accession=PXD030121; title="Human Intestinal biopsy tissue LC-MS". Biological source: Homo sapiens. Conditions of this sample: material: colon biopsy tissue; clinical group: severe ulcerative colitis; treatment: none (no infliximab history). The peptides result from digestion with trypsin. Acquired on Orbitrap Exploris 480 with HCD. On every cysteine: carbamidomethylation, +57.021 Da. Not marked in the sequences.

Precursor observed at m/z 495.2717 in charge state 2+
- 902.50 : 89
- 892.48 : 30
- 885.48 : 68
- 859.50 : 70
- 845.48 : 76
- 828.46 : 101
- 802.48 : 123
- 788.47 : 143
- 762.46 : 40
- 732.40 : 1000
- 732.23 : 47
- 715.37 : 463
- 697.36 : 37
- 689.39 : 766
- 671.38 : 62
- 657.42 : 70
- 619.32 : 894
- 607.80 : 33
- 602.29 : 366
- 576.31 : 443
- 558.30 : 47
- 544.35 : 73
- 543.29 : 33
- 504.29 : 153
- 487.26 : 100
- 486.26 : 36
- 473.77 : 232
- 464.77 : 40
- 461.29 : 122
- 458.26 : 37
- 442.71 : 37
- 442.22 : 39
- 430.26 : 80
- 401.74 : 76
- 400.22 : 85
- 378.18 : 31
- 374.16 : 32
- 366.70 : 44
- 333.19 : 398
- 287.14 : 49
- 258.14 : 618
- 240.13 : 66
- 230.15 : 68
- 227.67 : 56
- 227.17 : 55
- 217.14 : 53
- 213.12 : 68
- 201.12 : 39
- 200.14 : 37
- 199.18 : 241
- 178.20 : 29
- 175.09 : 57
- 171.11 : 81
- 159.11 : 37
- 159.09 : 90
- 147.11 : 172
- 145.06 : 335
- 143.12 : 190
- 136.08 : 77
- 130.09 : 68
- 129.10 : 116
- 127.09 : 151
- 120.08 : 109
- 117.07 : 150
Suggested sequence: SGLLDK[+43.0058]WK
How sure: highly likely, 90%
Precursor mass error: -5.4 ppm
Intensity explained: 64%
Bond coverage: 7 of 7
Organism: Homo sapiens
Observed mass: 988.529 Da
Residues the ladder does not order: none
Interpreted peaks: a2 (117.07), y1-H2O (129.10), y1-NH3 (130.09), int. GL-CO (143.12), b2 (145.06), y1 (147.11), Imm-W (159.09), int. GL (171.11), int. LL-CO (199.18), int. LL (227.17), a3 (230.15), b3-H2O (240.13), b3 (258.14), int. DK[+43.0058] (287.14), y2 (333.19), y5++ (366.70), int. LDK[+43.0058] (400.22), y3-NH3 (487.26), y3 (504.29), y4-NH3 (602.29), y4 (619.32), y5-NH3 (715.37), y5 (732.40), y6-NH3 (828.46), y6 (845.48), y7-NH3 (885.48), y7 (902.50)